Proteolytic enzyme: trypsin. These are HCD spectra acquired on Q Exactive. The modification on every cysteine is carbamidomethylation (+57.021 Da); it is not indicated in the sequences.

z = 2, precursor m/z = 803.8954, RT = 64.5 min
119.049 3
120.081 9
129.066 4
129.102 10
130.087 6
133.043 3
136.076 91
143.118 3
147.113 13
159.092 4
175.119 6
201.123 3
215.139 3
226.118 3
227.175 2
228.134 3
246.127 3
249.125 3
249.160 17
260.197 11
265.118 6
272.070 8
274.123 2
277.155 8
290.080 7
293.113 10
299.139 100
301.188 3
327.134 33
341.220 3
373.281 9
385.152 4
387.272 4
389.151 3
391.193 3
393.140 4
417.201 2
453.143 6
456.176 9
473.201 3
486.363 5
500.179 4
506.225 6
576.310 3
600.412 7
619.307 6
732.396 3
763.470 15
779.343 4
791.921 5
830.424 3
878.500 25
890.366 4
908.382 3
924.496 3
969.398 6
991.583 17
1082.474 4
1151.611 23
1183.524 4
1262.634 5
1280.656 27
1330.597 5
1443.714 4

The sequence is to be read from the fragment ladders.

The precursor, m/z 803.8954 with charge state 2+, has neutral mass 1605.776 Da.

y ladder as read from the C-terminus, with water plus a proton (19.018) as the base:
y1 147.113: +128.095 = K
y2 260.197: +113.084 = L/I
y3 373.281: +113.084 = L/I
y4 486.363: +113.082 = L/I
y5 600.412: +114.049 = N
y6 763.470: +163.058 = Y
y7 878.500: +115.030 = D
y8 991.583: +113.083 = L/I
y9 1151.611: +160.028 = C(+57.02)
y10 1280.656: +129.045 = E
y11 1443.714: +163.058 = Y
From the end of the y ladder to the whole peptide (MH+): 163.07 = Y

b series, reading in from the N-terminus, initial value a proton (1.007):
b2 327.134: +326.127 = a gap consistent with Y + Y
b3 456.176: +129.042 = E

Calculated mass 1605.775 Da; matched peptide YYECLDYNLLLK. These steps cannot tell L from I.

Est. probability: 0.99
Peak labels: 129.102: y1-H2O, 130.087: y1-NH3, 133.043: Imm-C(cam), 136.076: Imm-Y, 147.113: y1, 227.175: internal-LL, 228.134: internal-NL, 246.127: internal-CL-CO, 260.197: y2, 265.118: internal-YE-CO, 272.070: internal-EC-H2O, 274.123: internal-CL, 290.080: internal-EC, 293.113: internal-YE, 299.139: a2, 327.134: b2, 341.220: internal-NLL, 373.281: y3, 389.151: internal-CLD, 393.140: internal-DYN, 453.143: internal-YEC, 456.176: b3, 486.363: y4, 506.225: internal-LDYN, 576.310: y9^2, 600.412: y5, 763.470: y6, 878.500: y7, 991.583: y8, 1151.611: y9, 1262.634: y10-H2O, 1280.656: y10, 1443.714: y11